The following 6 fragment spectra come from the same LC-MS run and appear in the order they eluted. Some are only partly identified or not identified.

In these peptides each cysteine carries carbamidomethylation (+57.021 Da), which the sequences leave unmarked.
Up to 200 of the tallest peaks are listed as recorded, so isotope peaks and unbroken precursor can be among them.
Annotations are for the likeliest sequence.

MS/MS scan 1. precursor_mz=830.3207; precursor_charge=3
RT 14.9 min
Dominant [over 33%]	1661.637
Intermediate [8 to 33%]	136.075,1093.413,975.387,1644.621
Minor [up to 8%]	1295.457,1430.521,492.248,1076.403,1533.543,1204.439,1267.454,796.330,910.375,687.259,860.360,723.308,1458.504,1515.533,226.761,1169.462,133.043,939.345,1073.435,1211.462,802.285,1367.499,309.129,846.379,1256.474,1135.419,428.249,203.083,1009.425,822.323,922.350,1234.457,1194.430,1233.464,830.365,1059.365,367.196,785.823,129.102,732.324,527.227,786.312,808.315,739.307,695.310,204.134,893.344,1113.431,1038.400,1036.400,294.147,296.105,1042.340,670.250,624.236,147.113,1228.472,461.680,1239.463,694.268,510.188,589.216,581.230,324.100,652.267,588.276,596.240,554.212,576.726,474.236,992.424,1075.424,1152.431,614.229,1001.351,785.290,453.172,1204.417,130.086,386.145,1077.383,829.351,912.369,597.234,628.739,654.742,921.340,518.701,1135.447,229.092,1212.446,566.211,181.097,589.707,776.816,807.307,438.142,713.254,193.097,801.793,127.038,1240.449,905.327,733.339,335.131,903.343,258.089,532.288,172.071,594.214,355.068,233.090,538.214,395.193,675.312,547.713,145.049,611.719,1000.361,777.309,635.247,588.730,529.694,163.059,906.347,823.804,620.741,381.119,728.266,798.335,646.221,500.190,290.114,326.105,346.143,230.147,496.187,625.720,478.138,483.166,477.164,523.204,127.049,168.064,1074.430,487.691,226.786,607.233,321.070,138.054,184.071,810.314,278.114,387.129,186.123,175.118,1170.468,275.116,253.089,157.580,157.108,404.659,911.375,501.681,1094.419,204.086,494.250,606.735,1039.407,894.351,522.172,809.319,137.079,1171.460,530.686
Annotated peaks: y(1) +K = 147.113 | b(2) +NG = 172.071 | b(3) +H = 309.129 | b(5) +PC = 566.211 | b(6) +Q = 694.268 | b(7) +N = 808.315 | b(7)++ = 404.659 | b(8) +N = 922.350 | b(8)++ = 461.680 | b(9) +N = 1036.400 | b(9)++ = 518.701 | b(10) +G = 1093.413 | b(11) +Y = 1256.474 | b(11)++ = 628.739 | y(1)-H2O = 129.102 | y(1)-NH3 = 130.086 | y(3)-H2O++ = 181.097 | b(8)-NH3 = 905.327 | b(8)-NH3++ = 453.172 | b(9)-NH3++ = 510.188 | b(10)-H2O = 1075.424 | b(10)-NH3 = 1076.403 | b(10)-H2O++ = 538.214 | b(11)-NH3 = 1239.463 | immonium C(cam) = 133.043 | immonium Y = 136.075 | immonium Y isotope = 137.079 | b(7) isotope = 809.319 | b(10) isotope = 1094.419
Plausible peptides:
#1 NGHPCQNNNGYCYN[+0.9840]GTCPTMK isolated at M+1 - 70%

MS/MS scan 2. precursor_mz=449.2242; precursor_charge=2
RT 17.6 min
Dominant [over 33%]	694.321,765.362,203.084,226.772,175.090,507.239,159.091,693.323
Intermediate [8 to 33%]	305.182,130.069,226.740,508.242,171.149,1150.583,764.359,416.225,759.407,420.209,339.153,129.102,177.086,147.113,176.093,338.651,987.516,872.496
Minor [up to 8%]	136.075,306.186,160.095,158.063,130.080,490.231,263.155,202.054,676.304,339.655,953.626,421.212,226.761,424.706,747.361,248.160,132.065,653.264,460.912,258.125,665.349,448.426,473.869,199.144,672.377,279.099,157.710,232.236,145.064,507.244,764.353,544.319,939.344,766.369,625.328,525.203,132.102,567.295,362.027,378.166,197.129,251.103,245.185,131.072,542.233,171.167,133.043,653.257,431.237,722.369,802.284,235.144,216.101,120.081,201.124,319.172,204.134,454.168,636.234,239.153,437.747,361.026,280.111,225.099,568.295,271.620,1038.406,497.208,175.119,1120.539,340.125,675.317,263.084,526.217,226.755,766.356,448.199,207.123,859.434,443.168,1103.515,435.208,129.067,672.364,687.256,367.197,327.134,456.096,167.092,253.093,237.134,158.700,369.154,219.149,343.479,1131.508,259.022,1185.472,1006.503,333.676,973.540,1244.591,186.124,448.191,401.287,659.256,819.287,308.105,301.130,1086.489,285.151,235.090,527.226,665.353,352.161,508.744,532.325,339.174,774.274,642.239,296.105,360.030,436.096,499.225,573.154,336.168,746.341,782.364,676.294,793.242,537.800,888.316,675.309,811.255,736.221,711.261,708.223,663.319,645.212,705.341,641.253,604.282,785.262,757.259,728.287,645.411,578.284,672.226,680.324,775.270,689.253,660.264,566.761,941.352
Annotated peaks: none
Plausible peptides: unassigned

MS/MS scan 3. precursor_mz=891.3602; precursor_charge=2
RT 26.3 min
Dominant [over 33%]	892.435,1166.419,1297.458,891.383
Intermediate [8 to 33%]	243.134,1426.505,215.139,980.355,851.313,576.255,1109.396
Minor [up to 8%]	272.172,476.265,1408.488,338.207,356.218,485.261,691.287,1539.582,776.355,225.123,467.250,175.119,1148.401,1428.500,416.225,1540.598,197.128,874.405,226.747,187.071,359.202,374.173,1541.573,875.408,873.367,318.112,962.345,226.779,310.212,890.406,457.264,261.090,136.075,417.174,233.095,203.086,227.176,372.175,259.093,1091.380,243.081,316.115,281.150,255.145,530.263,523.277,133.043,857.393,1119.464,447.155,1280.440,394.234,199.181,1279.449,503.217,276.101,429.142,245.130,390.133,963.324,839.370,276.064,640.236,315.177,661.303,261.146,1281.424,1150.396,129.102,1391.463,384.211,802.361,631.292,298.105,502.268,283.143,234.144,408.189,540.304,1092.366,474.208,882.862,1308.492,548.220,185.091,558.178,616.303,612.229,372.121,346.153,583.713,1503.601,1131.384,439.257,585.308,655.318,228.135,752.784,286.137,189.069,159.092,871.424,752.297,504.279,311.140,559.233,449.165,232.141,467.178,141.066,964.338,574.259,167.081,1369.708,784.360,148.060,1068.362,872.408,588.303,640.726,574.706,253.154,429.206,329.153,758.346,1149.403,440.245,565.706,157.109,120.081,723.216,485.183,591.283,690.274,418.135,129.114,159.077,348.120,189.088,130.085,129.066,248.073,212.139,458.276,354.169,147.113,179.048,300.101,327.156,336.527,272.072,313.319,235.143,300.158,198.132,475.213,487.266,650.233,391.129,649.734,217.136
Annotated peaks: y(1) +R = 175.119 | y(2) +P = 272.172 | y(3) +S = 359.202 | y(4) +G = 416.225 | y(5) +C = 576.255 | y(6) +D = 691.287 | y(7) +C = 851.313 | y(8) +E = 980.355 | y(9) +E = 1109.396 | y(10) +G = 1166.419 | y(10)++ = 583.713 | y(11) +M = 1297.458 | y(12) +E = 1426.505 | y(13) +L = 1539.582 | b(2) +EL = 243.134 | b(3) +L = 356.218 | b(4) +E = 485.261 | b(5) +M = 616.303 | b(7) +GE = 802.361 | y(1)-H2O = 157.109 | y(2)-NH3 = 255.145 | y(5)-NH3 = 559.233 | y(8)-H2O = 962.345 | y(8)-NH3 = 963.324 | y(9)-H2O = 1091.380 | y(9)-NH3 = 1092.366 | y(10)-H2O = 1148.401 | y(10)-H2O++ = 574.706 | y(11)-H2O = 1279.449 | y(11)-NH3 = 1280.440 | y(11)-NH3++ = 640.726 | y(12)-H2O = 1408.488 | b(2)-H2O = 225.123 | b(3)-H2O = 338.207 | b(4)-H2O = 467.250 | b(6)-H2O = 655.318 | b(7)-H2O = 784.360 | a(2) = 215.139 | a(4) = 457.264 | a(5) = 588.303 | int GE-CO = 159.077 | int SP-H2O = 167.081 | int SP = 185.091 | int GE = 187.071 | int MG = 189.069 | int LL-CO = 199.181 | int LL = 227.176 | int EM-CO = 233.095 | int EM-H2O = 243.081 | int EE = 259.093 | int EM = 261.090 | int CD = 276.064 | int GEE-H2O = 298.105 | int EMG-H2O = 300.101 | int GEE = 316.115 | int EMG = 318.112 | int LEM = 374.173 | int EMGE = 447.155 | immonium R = 129.114 | immonium C(cam) = 133.043 | y(10)-H2O isotope = 1149.403 | y(13) isotope = 1540.598
Plausible peptides:
#1 ELLEMGEECDCGSPR - 99%

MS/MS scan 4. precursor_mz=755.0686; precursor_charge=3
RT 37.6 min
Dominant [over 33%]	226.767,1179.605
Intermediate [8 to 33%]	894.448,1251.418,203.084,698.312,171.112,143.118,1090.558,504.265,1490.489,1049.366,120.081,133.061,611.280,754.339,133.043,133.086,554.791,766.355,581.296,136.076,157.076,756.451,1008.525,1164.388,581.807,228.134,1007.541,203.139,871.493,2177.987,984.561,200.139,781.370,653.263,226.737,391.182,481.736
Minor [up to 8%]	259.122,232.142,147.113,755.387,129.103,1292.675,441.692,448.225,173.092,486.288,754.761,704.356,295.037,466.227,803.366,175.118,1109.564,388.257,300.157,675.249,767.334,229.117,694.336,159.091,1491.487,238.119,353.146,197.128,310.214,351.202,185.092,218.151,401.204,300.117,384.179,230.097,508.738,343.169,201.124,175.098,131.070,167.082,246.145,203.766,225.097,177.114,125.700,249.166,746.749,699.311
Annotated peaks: y(2) +IA = 203.139 | b(7) = 781.370 | b(7)++ = 391.182 | b(8) +L = 894.448 | b(9) +L = 1007.541 | b(9)++ = 504.265 | b(10)++ +T = 554.791 | b(11) +A = 1179.605 | b(12) +I = 1292.675 | b(13)++ +D = 704.356 | b(10)-H2O = 1090.558 | b(11)-H2O++ = 581.296 | b(11)-NH3++ = 581.807 | int AID = 300.157 | int TAID = 401.204
Plausible peptides:
#1 KSHDNAQLLTAIDLDGPTIGIA - 90%

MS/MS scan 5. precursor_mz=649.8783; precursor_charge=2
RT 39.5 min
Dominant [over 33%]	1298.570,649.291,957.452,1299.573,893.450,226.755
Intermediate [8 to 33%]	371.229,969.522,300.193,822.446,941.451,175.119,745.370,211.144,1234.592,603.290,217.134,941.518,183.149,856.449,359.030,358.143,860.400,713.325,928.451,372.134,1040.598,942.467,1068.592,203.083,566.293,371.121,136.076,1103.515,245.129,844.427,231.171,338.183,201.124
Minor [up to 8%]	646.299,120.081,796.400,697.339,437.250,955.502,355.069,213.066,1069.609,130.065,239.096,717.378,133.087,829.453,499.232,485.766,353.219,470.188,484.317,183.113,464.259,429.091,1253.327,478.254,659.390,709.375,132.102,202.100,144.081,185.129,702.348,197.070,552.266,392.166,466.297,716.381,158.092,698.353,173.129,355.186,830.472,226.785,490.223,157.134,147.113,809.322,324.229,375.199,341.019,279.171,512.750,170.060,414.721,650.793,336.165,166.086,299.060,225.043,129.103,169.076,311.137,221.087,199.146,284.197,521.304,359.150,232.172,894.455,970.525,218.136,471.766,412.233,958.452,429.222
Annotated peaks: y(1) +L = 132.102 | y(2) +V = 231.171 | b(2) +IP = 211.144 | b(3) +I = 324.229 | b(6) +PTH = 659.390 | b(7) +Y = 822.446 | b(8) +F = 969.522 | b(9) +V = 1068.592 | a(2) = 183.149 | a(9) = 1040.598 | immonium F = 120.081 | immonium Y = 136.076 | y(2) isotope = 232.172 | b(8) isotope = 970.525
Plausible peptides:
#1 IPIPTHYFVVL - 65%

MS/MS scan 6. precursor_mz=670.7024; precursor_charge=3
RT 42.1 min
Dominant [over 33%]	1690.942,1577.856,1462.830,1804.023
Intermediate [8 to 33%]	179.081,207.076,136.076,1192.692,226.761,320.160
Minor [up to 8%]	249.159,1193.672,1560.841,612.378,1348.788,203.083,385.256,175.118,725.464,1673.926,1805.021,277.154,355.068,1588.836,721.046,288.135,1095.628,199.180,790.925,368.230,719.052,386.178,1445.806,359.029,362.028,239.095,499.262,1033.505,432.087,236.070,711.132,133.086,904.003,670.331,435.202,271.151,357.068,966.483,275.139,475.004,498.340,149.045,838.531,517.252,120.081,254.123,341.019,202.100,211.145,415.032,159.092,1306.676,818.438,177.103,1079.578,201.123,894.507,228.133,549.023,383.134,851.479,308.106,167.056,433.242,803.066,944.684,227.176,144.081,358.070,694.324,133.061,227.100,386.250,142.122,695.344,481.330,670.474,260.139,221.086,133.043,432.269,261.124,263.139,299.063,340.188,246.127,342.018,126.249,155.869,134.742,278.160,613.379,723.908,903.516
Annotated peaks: y(1) +R = 175.118 | y(3) +PL = 385.256 | y(4) +I = 498.340 | y(5) +N = 612.378 | y(6) +L = 725.464 | y(9) +PCI = 1095.628 | y(10) +P = 1192.692 | y(11) +R = 1348.788 | y(12) +N = 1462.830 | y(13) +D = 1577.856 | y(14) +I = 1690.942 | y(15) +L = 1804.023 | b(1) +[+43.0058]-Y = 207.076 | b(2) +L = 320.160 | b(3) +I = 433.242 | y(3)-NH3 = 368.230 | y(12)-NH3 = 1445.806 | y(13)-NH3 = 1560.841 | y(14)-NH3 = 1673.926 | a(1) = 179.081 | int LI-CO = 199.180 | int IP = 211.145 | int LI = 227.176 | int LN = 228.133 | int NR = 271.151 | int DNR = 386.178 | int IDNR = 499.262 | immonium C(cam) = 133.043 | immonium Y = 136.076 | y(5) isotope = 613.379 | y(15) isotope = 1805.021
Plausible peptides:
#1 [+43.0058]-YLIDNRPPCILNIPLR - 90%

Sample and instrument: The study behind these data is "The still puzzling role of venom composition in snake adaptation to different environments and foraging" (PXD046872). Venoms from five sympatric pit viper species (Bothrocophias hyoprora, Bothrops taeniatus, Bothrops bilineatus smaragdinus, Bothrops brazili, Bothrops atrox) collected in the wild in the Amazon rainforest were compared. The aim was to see whether venom composition relates to arboreal versus terrestrial habitat or to species dispersal. Venom gland transcriptomes served as the database for shotgun proteomics of venoms pooled per species, each injected three times. Pooled venom per species (30 µg) reduced, alkylated, FASP trypsin digestion, StageTip C18 desalting; 100 ng injected in triplicate on PepMap Neo C18 nanoLC, Orbitrap Exploris 480, positive DDA top-20 HCD. Recorded for this sample: material: venom (pooled per species); extract: in-solution tryptic digest (FASP); setting: wild-caught, Amazon rainforest. The digesting enzyme was trypsin. The instrument in this experiment was Orbitrap Exploris 480.